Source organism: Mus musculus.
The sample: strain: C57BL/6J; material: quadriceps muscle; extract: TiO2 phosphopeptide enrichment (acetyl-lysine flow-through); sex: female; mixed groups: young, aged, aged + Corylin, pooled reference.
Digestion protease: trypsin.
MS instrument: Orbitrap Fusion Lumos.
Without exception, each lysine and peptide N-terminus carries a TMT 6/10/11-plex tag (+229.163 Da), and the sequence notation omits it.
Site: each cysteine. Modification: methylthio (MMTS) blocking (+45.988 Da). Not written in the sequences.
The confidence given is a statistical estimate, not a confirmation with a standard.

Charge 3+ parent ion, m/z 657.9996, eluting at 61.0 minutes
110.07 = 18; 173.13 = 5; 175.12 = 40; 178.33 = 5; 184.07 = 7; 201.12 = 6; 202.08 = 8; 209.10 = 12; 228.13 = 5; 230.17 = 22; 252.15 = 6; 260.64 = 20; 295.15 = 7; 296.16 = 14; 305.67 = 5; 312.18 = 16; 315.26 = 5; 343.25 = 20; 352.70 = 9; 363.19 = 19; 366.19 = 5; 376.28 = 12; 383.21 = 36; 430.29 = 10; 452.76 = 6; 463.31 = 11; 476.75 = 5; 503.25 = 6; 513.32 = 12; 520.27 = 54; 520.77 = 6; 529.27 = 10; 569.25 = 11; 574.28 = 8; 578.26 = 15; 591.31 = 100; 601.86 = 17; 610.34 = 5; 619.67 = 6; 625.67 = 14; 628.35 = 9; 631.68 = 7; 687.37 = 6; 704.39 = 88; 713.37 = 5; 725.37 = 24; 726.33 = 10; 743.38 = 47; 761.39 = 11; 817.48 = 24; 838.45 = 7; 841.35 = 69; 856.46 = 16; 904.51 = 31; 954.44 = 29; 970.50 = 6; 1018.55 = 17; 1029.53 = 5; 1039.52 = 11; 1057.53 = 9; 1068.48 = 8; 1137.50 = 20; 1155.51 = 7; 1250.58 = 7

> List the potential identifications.
- LST(+79.97)DDLNSLIAHAHR (probable)

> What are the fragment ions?
110.07 imm H | 173.13 internal-SL-CO | 175.12 y1 | 184.07 internal-NS-H2O | 201.12 internal-SL | 202.08 internal-NS | 209.10 internal-AH | 228.13 internal-LN | 230.17 whole tag | 260.64 y4^2+ | 295.15 y2-NH3 | 296.16 y5^2+ | 312.18 y2 | 315.26 a1 | 343.25 b1 | 352.70 y6^2+ | 366.19 y3-NH3 | 383.21 y3 | 430.29 b2 | 452.76 y8^2+ | 503.25 y4-NH3 | 513.32 b3-H3PO4 | 520.27 y4 | 574.28 y5-NH3 | 591.31 y5 | 628.35 b4-H3PO4 | 687.37 y6-NH3 | 704.39 y6 | 726.33 b4 | 743.38 b5-H3PO4 | 817.48 y7 | 841.35 b5 | 856.46 b6-H3PO4 | 904.51 y8 | 954.44 b6 | 970.50 b7-H3PO4 | 1018.55 y9 | 1057.53 b8-H3PO4 | 1068.48 b7 | 1137.50 b8-H2O | 1155.51 b8 | 1250.58 b9-H2O

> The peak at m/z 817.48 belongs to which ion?
The annotation at m/z 817.48 is y7, which stands for the last 7 residues (LIAHAHR), charge 1+.